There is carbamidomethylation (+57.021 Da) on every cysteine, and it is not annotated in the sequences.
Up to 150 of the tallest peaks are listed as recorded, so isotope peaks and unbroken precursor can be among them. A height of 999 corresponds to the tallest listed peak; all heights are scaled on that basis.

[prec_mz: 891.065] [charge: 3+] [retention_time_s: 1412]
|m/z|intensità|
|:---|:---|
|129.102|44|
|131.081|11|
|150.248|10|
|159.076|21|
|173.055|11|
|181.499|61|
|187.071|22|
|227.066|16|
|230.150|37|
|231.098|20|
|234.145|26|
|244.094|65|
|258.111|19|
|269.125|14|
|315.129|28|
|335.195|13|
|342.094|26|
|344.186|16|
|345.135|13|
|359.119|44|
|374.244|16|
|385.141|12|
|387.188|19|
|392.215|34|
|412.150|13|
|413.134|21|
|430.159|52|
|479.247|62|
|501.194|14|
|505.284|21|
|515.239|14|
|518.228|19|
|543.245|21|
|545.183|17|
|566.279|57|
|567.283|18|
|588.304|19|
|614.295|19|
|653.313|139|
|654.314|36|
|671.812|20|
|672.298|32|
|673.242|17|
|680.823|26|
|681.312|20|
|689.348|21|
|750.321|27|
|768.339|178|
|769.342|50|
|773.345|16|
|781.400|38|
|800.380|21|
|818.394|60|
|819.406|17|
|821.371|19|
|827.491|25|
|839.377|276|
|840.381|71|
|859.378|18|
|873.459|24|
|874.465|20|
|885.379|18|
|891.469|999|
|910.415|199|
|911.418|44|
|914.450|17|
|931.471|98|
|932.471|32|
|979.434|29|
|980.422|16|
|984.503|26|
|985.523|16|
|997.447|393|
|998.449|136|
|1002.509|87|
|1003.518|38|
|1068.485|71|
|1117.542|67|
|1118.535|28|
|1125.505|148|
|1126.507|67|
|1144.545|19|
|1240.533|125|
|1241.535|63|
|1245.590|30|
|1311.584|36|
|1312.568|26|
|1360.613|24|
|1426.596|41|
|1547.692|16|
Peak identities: 129.102 = y1-H2O | 131.081 = int AS-CO | 159.076 = int AS | 173.055 = int DG | 187.071 = int AD | 230.150 = b2 | 231.098 = int TE | 234.145 = y2 | 244.094 = int DQ | 258.111 = int EQ | 315.129 = int ADQ | 335.195 = y3 | 359.119 = int DQD | 392.215 = y4 | 430.159 = int ADQD | 479.247 = y5 | 566.279 = y6 | 567.283 = y6 isotope | 588.304 = b5 | 614.295 = b11-H2O^2+ | 653.313 = y7 | 654.314 = y7 isotope | 671.812 = b12-H2O^2+ | 672.298 = b12-NH3^2+ | 680.823 = b12^2+ | 689.348 = b6 | 768.339 = y8 | 769.342 = y8 isotope | 800.380 = b7-H2O | 818.394 = b7 | 821.371 = y9-H2O | 839.377 = y9 | 840.381 = y9 isotope | 910.415 = y10 | 911.418 = y10 isotope | 914.450 = b8-NH3 | 931.471 = b8 | 932.471 = b8 isotope | 979.434 = y11-H2O | 980.422 = y11-NH3 | 984.503 = b9-H2O | 997.447 = y11 | 998.449 = y11 isotope | 1002.509 = b9 | 1003.518 = b9 isotope | 1068.485 = y12 | 1117.542 = b10 | 1118.535 = b10 isotope | 1125.505 = y13 | 1126.507 = y13 isotope | 1240.533 = y14 | 1241.535 = y14 isotope | 1245.590 = b11 | 1426.596 = y16
Rank 1: TKTEQTELADQDADGASAADSSSGTSK
Estimated confidence: 99%
Mods: none
Formula: C104H171N31O51
Backbone bonds with an ion: 22 of 26
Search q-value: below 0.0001
From protein: Nucleolar protein 9 (TGME49_266400, S8EZ45)
Position in protein: 878-904
Organism: Toxoplasma gondii
Precursor neutral mass: 2670.173 Da
Stretches of unproven order: T1-K2, T3-Q5, S26-K27

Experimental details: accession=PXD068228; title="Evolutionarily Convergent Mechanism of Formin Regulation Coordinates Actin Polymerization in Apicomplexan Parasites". Species of origin: Toxoplasma gondii ME49. Conditions of this sample: strain: ME49; extract: in-gel tryptic digest. The proteins were cleaved with trypsin. The data come from Orbitrap Eclipse.